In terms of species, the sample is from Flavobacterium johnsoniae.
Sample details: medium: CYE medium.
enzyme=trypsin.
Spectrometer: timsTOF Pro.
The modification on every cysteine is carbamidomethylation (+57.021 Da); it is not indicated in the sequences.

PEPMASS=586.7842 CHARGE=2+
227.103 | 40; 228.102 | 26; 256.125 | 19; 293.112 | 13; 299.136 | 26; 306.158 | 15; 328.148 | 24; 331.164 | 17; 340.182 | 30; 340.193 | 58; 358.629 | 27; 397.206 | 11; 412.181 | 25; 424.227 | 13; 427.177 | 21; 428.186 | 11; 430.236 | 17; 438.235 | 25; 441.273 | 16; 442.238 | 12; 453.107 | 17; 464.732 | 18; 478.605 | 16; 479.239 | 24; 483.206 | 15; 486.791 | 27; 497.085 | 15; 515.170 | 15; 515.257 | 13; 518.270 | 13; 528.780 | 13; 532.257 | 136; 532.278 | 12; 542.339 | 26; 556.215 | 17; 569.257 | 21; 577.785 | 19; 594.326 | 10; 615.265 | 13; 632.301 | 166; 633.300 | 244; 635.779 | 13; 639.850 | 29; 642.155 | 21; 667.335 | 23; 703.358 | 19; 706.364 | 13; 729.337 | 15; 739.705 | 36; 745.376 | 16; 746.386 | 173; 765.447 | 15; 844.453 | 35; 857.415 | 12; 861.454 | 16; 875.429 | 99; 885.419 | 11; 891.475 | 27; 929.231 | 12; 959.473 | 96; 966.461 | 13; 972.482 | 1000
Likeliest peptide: AEPEITPEMR, 0.99
Mods: none; Chemical formula: C49H81N13O18S; Theoretical neutral mass: 1171.5543 Da; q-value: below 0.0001; Neutral mass: 1171.554 Da
Interpreted peaks:
227.10	EP internal
306.16	y2
328.15	TPE internal
427.18	b4
532.26	y4
577.79	p-H2O++
633.30	y5
746.39	y6
857.42	y7-H2O
875.43	y7
972.48	y8